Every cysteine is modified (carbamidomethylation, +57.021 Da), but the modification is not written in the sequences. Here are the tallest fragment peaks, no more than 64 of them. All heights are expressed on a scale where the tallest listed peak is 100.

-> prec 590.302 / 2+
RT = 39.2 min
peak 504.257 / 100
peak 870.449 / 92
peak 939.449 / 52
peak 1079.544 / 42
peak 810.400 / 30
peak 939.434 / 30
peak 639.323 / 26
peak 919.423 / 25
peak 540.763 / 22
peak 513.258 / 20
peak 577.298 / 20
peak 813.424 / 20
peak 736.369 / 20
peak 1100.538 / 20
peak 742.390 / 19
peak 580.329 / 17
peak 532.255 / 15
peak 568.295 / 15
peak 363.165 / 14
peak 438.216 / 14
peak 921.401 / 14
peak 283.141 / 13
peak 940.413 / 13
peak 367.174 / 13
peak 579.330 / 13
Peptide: TAHGAYAYLGR (secure)
PTMs: none; Formula: C53H78N16O15; Calculated monoisotopic mass: 1178.5833 Da; Share of listed intensity explained: 42%; Bonds covered: 5 of 10; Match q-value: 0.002; Observed mass: 1178.589 Da; Order taken from the database: T1-A2, A7-R11
Peak annotations: y5+ = 579.330, y6+ = 742.390, y7+ = 813.424, y8+ = 870.449, y9++ = 504.257, b4+ = 367.174, b5+ = 438.216, GAYA internal = 363.165

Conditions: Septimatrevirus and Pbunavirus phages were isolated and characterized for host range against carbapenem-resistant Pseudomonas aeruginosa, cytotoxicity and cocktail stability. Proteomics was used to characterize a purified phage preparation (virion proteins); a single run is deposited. Protease used: trypsin. Recorded on timsTOF HT.